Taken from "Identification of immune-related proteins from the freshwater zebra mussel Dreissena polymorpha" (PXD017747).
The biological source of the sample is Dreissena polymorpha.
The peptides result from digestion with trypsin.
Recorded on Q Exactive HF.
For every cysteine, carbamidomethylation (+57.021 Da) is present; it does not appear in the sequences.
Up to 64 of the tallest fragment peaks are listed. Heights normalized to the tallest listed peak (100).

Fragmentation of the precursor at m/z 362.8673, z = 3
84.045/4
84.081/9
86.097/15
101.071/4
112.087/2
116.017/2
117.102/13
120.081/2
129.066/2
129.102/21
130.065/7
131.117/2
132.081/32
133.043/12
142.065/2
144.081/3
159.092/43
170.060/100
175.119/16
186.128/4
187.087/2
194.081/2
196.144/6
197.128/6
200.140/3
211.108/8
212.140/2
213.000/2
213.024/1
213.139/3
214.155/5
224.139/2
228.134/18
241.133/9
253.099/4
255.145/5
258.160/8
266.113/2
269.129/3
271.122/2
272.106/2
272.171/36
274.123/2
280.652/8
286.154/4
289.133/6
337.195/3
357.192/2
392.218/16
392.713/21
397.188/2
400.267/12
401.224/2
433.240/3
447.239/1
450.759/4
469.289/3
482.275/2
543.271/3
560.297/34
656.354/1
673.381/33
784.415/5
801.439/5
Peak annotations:
y1 175.119
y2 272.171
y3 400.267
y4 560.297
y4++ 280.652
y5 673.381
y5++ 337.195
y6 801.439
y6++ 401.224
y7++ 450.759
b2 286.154
y2-NH3 255.145
y4-NH3 543.271
y5-NH3 656.354
y6-NH3 784.415
y6-NH3++ 392.713
b3-NH3 397.188
a2 258.160
p-NH3+++ 357.192
internal VQ-CO 200.140
internal VQ 228.134
internal IC 274.123
internal CK 289.133
Imm-Q-NH3 84.045
Imm-K-NH3 84.081
Imm-L/I 86.097
Imm-Q 101.071
Imm-R-NH3 112.087
Imm-C(cam) 133.043
Imm-W 159.092
Possible peptides: {"WVQICKPR": "confident, 99%"}
Formula: C49H79N15O11S
Theoretical neutral mass: 1085.5804 Da
Bond coverage: 7 of 7
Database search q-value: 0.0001
Protein match: phosphoenolpyruvate carboxykinase (GTP) (DPMN_174514, A0A9D4E6I1)
Location: 52-59
Neutral mass: 1085.580 Da
Order not fixed by the main ion series: none